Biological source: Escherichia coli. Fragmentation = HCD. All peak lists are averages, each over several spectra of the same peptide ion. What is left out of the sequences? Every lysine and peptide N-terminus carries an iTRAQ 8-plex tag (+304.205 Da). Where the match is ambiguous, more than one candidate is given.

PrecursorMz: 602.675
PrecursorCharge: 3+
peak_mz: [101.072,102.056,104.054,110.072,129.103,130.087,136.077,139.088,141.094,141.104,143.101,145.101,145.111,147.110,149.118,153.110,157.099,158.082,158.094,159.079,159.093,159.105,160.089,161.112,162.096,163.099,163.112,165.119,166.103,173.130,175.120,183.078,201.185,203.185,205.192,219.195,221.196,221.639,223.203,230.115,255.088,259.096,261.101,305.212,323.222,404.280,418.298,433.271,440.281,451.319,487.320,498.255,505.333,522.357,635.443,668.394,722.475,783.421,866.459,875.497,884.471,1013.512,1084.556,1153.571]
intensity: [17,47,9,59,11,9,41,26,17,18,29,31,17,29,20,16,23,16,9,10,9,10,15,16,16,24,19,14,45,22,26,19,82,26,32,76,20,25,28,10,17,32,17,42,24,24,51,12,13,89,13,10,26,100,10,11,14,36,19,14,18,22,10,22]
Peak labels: 451.319 y1; 522.357 y2; 635.443 y3; 722.475 y4; 418.298 b1; 505.333 b2; 668.394 b3; 783.421 b4; 884.471 b5; 1013.512 b6; 1084.556 b7; 487.320 b2-H2O; 866.459 b5-H2O; 1153.571 b8-H2O; 102.056 imm(E); 136.077 imm(Y); 305.212 whole tag
ID: LSYDTEASIAK 99%
Modifications: only the fixed ones | Bonds covered: 10 of 10 | Protein's organism: Escherichia coli | Order not fixed by the main ion series: none